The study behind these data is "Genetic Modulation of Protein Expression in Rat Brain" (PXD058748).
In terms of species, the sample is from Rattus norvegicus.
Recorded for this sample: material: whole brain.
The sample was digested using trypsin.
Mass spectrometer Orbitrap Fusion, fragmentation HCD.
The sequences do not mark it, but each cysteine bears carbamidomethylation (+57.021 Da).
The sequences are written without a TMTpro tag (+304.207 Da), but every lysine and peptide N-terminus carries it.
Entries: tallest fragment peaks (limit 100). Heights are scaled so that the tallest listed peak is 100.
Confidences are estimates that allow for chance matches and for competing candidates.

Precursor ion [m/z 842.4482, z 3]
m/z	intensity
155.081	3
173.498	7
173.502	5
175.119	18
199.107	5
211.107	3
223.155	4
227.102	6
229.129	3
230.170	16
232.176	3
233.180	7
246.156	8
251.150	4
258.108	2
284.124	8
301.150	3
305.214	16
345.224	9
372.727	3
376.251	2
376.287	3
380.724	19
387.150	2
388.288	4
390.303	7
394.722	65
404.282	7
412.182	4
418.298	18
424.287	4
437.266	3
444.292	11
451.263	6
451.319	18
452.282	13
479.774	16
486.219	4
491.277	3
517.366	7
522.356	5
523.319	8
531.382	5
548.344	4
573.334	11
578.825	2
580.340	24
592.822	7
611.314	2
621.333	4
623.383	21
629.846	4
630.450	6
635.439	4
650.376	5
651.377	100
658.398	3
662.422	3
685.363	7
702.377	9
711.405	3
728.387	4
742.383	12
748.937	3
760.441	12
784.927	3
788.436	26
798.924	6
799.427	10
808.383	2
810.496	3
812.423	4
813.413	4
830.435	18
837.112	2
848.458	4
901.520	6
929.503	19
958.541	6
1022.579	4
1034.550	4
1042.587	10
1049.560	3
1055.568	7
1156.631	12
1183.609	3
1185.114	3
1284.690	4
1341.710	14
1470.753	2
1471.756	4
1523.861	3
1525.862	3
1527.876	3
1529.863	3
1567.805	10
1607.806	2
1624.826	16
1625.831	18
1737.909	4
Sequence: FAGAHLGPEGQNLVQEEVVAR
Chance of being right: 0.99
Modifications: only the fixed ones
Chemical formula: C105[13C]7H178N30[15N]2O34
Monoisotopic mass: 2524.3359 Da
Stretches of unproven order: none
Identified fragments: 155.08 int GP; 175.12 y1; 199.11 int PE-CO; 223.16 int HL-CO; 227.10 int PE; 229.13 y2-NH3; 246.16 y2; 251.15 int HL; 258.11 int QE; 284.12 int GPE; 305.21 cleaved tag; 345.22 y3; 387.15 int QEE; 394.72 b5^2; 412.18 int PEGQ; 424.29 a1; 444.29 y4; 451.26 b6^2; 452.28 b1; 479.77 b7^2; 486.22 int VQEE; 523.32 b2; 573.33 y5; 580.34 b3; 592.82 b9^2; 621.33 b10^2; 623.38 a4; 651.38 b4; 685.36 b11^2; 702.38 y6; 742.38 b12^2; 760.44 a5; 788.44 b5; 798.92 b13^2; 799.43 b13^2 iso1; 812.42 y7-H2O; 813.41 y7-NH3; 830.44 y7; 848.46 b14^2; 901.52 b6; 929.50 y8; 958.54 b7; 1042.59 y9; 1156.63 y10; 1284.69 y11; 1341.71 y12; 1470.75 y13; 1471.76 y13 iso1; 1567.81 y14; 1607.81 y15-NH3; 1624.83 y15; 1625.83 y15 iso1; 1737.91 y16